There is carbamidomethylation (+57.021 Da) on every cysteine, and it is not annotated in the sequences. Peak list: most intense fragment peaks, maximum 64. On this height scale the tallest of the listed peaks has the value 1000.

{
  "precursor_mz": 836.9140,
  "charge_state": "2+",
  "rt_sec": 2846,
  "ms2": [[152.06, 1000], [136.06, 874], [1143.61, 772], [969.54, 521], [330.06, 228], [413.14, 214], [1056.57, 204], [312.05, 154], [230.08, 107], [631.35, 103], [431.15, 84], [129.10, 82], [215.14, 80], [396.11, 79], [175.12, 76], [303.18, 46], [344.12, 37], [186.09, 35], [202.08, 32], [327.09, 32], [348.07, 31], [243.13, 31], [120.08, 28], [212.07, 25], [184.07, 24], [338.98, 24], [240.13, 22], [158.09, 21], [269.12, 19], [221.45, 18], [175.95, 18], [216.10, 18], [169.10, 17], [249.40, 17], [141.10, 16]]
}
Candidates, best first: {"DNNSVSSPLQSLQQR": 0.99}
Mods: none
Calculated monoisotopic mass: 1671.8176 Da
Precursor mass error: -2.5 ppm
Matched intensity: 45%
Protein's organism: Homo sapiens
Interpreted peaks:
158.09	y1-NH3
175.12	y1
202.08	a2
212.07	b2-H2O
216.10	internal QS
230.08	b2
303.18	y2
327.09	b3-NH3
344.12	b3
413.14	b4-H2O
431.15	b4
631.35	y5
969.54	y8
1056.57	y9
1143.61	y10

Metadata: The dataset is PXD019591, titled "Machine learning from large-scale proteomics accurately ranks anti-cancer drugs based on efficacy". This sample is of Homo sapiens origin. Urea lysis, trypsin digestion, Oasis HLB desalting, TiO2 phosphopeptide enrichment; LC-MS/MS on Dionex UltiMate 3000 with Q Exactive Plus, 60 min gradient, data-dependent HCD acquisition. Conditions of this sample: material: cancer cell line. The protease used was trypsin. For these measurements the instrument was Q Exactive Plus.